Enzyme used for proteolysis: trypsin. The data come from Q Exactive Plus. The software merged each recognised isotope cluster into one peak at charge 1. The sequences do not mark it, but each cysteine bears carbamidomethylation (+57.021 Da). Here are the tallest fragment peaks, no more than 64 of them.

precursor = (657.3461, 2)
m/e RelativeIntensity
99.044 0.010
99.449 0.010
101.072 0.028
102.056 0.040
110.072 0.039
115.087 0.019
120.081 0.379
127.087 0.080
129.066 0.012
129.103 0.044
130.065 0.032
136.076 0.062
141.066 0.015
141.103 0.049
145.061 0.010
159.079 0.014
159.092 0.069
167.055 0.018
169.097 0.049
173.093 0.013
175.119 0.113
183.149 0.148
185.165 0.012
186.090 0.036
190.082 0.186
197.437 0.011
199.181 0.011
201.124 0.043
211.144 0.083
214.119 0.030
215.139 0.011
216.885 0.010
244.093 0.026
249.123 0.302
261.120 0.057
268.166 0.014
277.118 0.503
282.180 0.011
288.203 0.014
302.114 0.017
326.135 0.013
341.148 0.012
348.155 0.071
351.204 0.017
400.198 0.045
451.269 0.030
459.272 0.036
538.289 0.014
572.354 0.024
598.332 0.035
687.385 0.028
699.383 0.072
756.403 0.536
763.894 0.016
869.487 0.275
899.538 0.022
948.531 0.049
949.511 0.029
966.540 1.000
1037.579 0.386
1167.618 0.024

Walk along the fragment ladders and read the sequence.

Precursor m/z = 657.3461, charge = 2+, neutral mass = 1312.678 Da.

The y ladder begins at 19.018 (water plus a proton) and is read from the C-terminus:
y1 175.119: +156.101 = R
y2 288.203: +113.084 = L/I
y3 451.269: +163.066 = Y
y4 598.332: +147.063 = F
y5 699.383: +101.051 = T
y6 756.403: +57.020 = G
y7 869.487: +113.084 = L/I
y8 966.540: +97.053 = P
y9 1037.579: +71.039 = A
Going from the last y ion to the whole peptide (MH+): 276.11 = a gap consistent with E + F

From a start of one proton (1.007), the b ions read from the N-terminal end:
b2 277.118: +276.111 = a gap consistent with E + F
b3 348.155: +71.037 = A

From these steps alone: <276.111>APLGTFYLR. L stands for leucine or isoleucine, which have the same mass.

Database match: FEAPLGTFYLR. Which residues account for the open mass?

FE weighs 276.111, for the gap of 276.111.
Its calculated mass is 1312.682 Da, and the precursor gives 1312.678.

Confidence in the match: 0.99
What each peak is: 102.056 (imm. E) | 120.081 (imm. F) | 136.076 (imm. Y) | 141.103 (internal AP-CO) | 169.097 (internal AP) | 175.119 (y1) | 183.149 (internal PL-CO) | 211.144 (internal PL) | 249.123 (a2) | 268.166 (internal PLG) | 277.118 (b2) | 282.180 (internal APL) | 288.203 (y2) | 348.155 (b3) | 451.269 (y3) | 598.332 (y4) | 699.383 (y5) | 756.403 (y6) | 869.487 (y7) | 948.531 (y8-H2O) | 949.511 (y8-NH3) | 966.540 (y8) | 1037.579 (y9)